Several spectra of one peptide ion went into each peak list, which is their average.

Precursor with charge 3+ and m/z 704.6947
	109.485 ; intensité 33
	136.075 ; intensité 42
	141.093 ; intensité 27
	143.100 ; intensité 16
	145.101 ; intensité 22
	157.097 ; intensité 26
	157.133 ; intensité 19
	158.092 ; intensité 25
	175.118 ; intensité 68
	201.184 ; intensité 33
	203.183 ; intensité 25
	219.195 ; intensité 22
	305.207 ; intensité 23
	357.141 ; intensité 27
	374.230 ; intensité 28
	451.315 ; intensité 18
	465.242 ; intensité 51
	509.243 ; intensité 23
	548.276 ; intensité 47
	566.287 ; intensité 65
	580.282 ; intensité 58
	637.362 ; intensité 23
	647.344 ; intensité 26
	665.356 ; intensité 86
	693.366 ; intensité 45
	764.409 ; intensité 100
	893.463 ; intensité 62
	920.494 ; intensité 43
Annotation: y1 (175.118), y4 (509.243), y5 (580.282), y6 (693.366), y9 (920.494), b1 (465.242), b2 (566.287), b3 (665.356), b5 (893.463), y1-NH3 (158.092), b2-H2O (548.276), b3-H2O (647.344), a3 (637.362), GV internal (157.097), PSDG internal (357.141), imm. Y (136.075), tag ion (305.207)
Assignment: (itraq8)-C(cam)TVVEPSDGVALANYGR
Probability: 0.99
Modifications: an iTRAQ 8-plex tag on the N-terminus and carbamidomethylation on C1
Elemental formula: C83[13C]7H146N25[15N]O30S
Matched intensity: 68%
Bond coverage: 9 of 16
Order not fixed by the main ion series: V4-E5, P6-D8, G9-A11, N14-G16

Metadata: The specimen is from Arabidopsis thaliana. The experiment used HCD for fragmentation.